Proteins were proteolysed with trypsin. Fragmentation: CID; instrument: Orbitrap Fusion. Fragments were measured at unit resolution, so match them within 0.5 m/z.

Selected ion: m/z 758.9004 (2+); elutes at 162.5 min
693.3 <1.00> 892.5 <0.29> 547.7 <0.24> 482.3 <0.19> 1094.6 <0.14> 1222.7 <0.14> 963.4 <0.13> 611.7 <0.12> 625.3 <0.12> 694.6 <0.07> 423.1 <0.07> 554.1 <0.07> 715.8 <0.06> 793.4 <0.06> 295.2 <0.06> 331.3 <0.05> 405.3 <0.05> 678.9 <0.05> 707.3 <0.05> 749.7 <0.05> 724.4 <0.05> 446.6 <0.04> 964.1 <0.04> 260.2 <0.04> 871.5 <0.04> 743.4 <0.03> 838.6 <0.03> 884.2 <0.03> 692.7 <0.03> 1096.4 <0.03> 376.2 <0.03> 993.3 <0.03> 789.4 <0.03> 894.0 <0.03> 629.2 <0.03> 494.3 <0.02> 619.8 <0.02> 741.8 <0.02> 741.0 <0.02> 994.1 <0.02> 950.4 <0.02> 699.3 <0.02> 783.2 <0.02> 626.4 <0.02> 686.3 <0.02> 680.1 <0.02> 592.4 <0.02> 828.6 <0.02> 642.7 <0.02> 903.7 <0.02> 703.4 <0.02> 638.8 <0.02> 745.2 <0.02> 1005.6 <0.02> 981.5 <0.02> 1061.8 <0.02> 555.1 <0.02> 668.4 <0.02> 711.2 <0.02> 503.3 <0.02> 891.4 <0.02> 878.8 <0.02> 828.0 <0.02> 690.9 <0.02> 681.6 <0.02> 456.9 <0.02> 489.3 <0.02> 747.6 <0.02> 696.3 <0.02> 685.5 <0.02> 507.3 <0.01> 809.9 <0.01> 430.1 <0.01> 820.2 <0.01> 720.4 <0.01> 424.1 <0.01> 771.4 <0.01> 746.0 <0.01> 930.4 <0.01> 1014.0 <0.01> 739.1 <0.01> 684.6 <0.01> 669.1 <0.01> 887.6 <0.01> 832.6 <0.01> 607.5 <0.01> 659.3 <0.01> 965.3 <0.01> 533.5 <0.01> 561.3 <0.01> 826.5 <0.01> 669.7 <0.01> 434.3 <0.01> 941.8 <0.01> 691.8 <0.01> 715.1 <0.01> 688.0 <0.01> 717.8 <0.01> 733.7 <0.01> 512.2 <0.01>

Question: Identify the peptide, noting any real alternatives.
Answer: [+229.1629]-ATDYLVAMQYL (0.99)

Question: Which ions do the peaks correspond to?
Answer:
m/z 295.2: y2
m/z 423.1: y3
m/z 554.1: y4
m/z 625.3: y5
m/z 724.4: y6
m/z 793.4: b5
m/z 892.5: b6
m/z 963.4: b7
m/z 1094.6: b8
m/z 1222.7: b9
m/z 707.3: y6-NH3
m/z 424.1: y3 M+1
m/z 555.1: y4 M+1
m/z 626.4: y5 M+1

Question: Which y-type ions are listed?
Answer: y2, y3, y4, y5 and y6.